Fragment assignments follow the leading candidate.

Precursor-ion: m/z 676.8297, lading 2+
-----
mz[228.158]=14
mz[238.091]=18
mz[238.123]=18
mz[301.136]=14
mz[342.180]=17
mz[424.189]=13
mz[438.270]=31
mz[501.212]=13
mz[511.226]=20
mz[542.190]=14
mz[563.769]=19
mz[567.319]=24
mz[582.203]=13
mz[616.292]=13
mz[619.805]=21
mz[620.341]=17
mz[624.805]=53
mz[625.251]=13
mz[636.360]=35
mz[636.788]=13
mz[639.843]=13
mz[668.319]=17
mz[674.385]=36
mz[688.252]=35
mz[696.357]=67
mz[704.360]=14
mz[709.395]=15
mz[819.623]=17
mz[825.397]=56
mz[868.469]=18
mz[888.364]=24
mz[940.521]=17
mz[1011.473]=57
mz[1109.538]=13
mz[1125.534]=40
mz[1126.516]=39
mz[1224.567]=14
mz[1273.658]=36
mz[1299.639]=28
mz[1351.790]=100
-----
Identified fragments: b3 = 342.18, y3 = 438.27, b4-NH3 = 511.23, y4 = 567.32, y9++ = 619.81, prec-NH3++ = 668.32, y5 = 696.36, y6 = 825.40, y7 = 1011.47, y8 = 1125.53
Candidate: NINWEEEYKK [very high, 99%]
Calculated monoisotopic mass: 1351.6408 Da; Precursor error: +3.0 ppm; From protein: Inner membrane complex protein 1c (PBANKA_1202000, A0A509ATF9); Residues: 159-168; Protein's organism: Plasmodium berghei; Neutral mass: 1351.645 Da; Stretches of unproven order: Y8-K10

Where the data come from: Protease: trypsin. For these measurements the instrument was timsTOF Pro.